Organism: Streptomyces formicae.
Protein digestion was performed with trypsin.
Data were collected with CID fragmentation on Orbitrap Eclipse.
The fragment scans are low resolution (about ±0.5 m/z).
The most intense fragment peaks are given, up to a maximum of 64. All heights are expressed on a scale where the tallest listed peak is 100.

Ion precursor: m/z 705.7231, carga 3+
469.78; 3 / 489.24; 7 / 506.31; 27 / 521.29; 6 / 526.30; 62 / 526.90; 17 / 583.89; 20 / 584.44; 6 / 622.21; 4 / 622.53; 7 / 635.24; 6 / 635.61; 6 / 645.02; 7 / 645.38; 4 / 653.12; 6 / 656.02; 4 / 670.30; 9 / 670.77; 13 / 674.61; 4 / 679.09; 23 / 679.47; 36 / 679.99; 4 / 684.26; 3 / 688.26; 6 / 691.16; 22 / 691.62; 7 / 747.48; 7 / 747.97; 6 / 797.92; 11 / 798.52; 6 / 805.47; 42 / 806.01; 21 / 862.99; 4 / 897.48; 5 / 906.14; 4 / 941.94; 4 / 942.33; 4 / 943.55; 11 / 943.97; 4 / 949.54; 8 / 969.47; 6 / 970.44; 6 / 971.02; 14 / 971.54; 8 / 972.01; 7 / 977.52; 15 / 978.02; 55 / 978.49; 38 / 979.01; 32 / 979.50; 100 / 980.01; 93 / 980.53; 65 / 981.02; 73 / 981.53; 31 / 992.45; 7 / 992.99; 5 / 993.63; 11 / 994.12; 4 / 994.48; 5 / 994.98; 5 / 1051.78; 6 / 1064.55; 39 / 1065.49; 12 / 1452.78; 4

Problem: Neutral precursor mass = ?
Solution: Result 2114.147 Da; calc: (m/z − 1.00728) × 3.

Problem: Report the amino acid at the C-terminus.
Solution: The residue is arginine (R).

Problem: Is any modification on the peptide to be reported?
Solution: Yes, it carries a TMTpro tag on the N-terminus and a TMTpro tag on K9.

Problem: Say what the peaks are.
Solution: 506.31 y(4), 469.78 y(5)++, 1051.78 y(6), 526.30 y(6)++, 583.89 y(7)++, 747.48 y(10)++, 797.92 y(11)++, 521.29 b(2), 622.53 b(3), 949.54 b(6), 1064.55 b(7), 805.47 b(9)++, 897.48 b(11)++, 971.02 b(12)++, 489.24 y(4)-NH3, 1065.49 b(7) isotope

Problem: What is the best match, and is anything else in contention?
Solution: [+304.2071]-SETPTEDLK[+304.2071]PSFR (confidence 0.99)

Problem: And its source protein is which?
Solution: Flavin-dependent thymidylate synthase (thyX, A0A291QGQ0), residues 2 to 14.

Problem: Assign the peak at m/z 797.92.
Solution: The peak at m/z 797.92 is assigned to y(11)++, which represents the last 11 residues (TPTEDLKPSFR), charge 2+.

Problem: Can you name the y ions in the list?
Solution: y4, y5, y6, y7, y10 and y11.

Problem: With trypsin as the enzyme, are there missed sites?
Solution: Zero.